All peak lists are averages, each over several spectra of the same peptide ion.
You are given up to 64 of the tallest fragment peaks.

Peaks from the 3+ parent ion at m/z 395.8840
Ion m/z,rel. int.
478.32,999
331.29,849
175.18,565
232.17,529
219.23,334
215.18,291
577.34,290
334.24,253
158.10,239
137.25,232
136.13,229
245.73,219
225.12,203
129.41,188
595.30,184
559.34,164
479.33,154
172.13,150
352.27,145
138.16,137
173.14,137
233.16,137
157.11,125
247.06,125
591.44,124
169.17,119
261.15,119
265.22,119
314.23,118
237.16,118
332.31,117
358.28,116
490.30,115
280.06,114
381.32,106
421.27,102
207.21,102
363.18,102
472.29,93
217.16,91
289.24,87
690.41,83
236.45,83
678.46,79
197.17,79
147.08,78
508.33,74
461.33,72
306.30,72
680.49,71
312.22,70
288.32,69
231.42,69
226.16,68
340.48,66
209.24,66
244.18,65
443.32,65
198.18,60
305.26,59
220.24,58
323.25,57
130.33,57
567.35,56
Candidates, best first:
1. PVHSSSLFVGR | 99%
Modified residues: none
Calculated mass: 1184.6302 Da
Backbone bonds with an ion: 9 of 10
Peaks accounted for: 157.11 (y1-H2O); 158.10 (y1-NH3); 169.17 (a2); 175.18 (y1); 197.17 (b2); 215.18 (y2-NH3); 232.17 (y2); 289.24 (b6-H2O^2); 306.30 (a3); 314.23 (y3-NH3); 331.29 (y3); 334.24 (b3); 421.27 (b4); 461.33 (y4-NH3); 478.32 (y4); 479.33 (y4 13C); 490.30 (b5-H2O); 508.33 (b5); 577.34 (b6-H2O); 591.44 (y5); 595.30 (b6); 678.46 (y6); 690.41 (b7-H2O)

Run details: The sample analysed here came from Zea mays. Acquired with HCD fragmentation. Low-resolution MS/MS; allow 0.5 m/z on fragment masses.